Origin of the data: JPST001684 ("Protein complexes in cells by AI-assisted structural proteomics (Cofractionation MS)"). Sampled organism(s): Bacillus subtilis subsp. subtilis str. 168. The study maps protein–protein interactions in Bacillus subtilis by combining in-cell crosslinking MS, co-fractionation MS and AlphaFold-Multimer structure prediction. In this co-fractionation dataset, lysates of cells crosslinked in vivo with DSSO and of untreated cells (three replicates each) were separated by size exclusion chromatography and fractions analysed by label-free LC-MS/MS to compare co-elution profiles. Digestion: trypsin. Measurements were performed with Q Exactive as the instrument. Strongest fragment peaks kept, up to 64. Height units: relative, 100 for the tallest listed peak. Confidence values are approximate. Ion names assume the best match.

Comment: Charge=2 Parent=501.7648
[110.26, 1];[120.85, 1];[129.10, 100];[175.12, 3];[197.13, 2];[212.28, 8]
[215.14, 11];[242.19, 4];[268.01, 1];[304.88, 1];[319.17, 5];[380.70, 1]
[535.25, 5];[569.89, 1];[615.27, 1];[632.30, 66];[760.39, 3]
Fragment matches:
- 175.12: y1
- 319.17: y3
- 535.25: y5
- 632.30: y6
- 760.39: y7
- 380.70: y7++
- 615.27: y6-NH3
- 215.14: a2
- 242.19: LK internal
Call: ELKPSEGSR, high
Precursor error: +0.9 ppm
Cleavages seen: 5 of 8
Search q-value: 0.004
From protein: Large ribosomal subunit protein uL15 (rplO, P19946)
Location: 5-13
Taxon: Bacillus subtilis
Precursor neutral mass: 1001.515 Da
Stretches of unproven order: E1-L2, S5-E6, G7-S8